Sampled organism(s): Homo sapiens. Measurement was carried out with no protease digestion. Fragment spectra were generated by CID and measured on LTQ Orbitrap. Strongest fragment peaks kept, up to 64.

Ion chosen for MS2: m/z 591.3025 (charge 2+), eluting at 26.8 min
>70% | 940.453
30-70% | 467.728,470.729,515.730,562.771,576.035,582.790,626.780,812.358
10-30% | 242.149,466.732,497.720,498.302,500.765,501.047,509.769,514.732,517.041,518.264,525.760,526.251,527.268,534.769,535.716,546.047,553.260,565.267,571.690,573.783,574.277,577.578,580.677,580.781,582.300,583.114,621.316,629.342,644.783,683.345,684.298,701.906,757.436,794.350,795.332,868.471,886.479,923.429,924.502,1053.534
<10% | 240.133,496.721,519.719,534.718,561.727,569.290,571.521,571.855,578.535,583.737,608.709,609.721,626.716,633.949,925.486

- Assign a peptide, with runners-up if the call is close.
  IQKQMKENY, 99%

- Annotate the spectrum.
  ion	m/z
b2	242.149
y7++	470.729
b4	498.302
b8++	500.765
y8-NH3++	526.251
y4	553.260
precursor-H2O++	582.300
precursor-NH3++	582.790
b5	629.342
y5	684.298
b6	757.436
y6-H2O	794.350
y6-NH3	795.332
y6	812.358
b7-H2O	868.471
b7	886.479
y7-NH3	923.429
y7	940.453

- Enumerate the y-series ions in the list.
  y4, y5, y6 and y7.

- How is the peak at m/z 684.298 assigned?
  The ion at m/z 684.298 is y5, corresponding to the last 5 residues (MKENY), charge 1+.

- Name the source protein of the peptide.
  Septin-4 (SEPTIN4, O43236), residues 470 to 478.